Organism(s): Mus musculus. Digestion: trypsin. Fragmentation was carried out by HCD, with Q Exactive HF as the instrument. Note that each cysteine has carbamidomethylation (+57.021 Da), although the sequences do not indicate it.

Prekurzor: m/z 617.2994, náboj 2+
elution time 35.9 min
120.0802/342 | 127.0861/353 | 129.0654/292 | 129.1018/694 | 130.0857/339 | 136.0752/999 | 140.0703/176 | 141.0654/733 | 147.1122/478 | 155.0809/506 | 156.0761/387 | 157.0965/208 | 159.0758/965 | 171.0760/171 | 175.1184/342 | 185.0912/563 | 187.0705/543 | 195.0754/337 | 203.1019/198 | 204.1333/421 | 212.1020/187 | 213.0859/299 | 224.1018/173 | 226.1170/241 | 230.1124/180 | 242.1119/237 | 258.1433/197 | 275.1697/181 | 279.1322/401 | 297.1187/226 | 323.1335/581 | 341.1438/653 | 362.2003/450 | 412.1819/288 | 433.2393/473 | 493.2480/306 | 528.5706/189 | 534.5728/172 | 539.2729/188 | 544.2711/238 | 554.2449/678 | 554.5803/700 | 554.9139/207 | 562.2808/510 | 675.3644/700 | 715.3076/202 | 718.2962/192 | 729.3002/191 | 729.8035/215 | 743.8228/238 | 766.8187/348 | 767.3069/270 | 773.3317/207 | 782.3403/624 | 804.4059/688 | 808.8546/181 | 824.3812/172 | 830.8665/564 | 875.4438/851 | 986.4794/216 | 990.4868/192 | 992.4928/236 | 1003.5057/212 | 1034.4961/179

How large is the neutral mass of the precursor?
1232.584 Da, found by subtracting 1.00728 from the m/z and multiplying the difference by 2.

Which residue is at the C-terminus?
K, that is, lysine.

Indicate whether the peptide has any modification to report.
No, none.

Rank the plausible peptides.
ETQAELEASQK
Est. probability: 99%

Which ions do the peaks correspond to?
| m/z | ion |
|---|---|
| 129.1018 | y1-H2O |
| 130.0857 | y1-NH3 |
| 147.1122 | y1 |
| 203.1019 | a2 |
| 213.0859 | b2-H2O |
| 258.1433 | y2-NH3 |
| 275.1697 | y2 |
| 341.1438 | b3-H2O |
| 362.2003 | y3 |
| 412.1819 | b4-H2O |
| 433.2393 | y4 |
| 493.2480 | y9-H2O 2+ |
| 544.2711 | y5-H2O |
| 562.2808 | y5 |
| 675.3644 | y6 |
| 804.4059 | y7 |
| 875.4438 | y8 |
| 986.4794 | y9-NH3 |
| 1003.5057 | y9 |

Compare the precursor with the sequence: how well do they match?
Calc. m/z 617.3015, error -3.4 ppm.

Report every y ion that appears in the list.
y1, y2, y3, y4, y5, y6, y7, y8 and y9.

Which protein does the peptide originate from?
Myosin-4 (Myh4, Q5SX39), residues 1466 to 1476.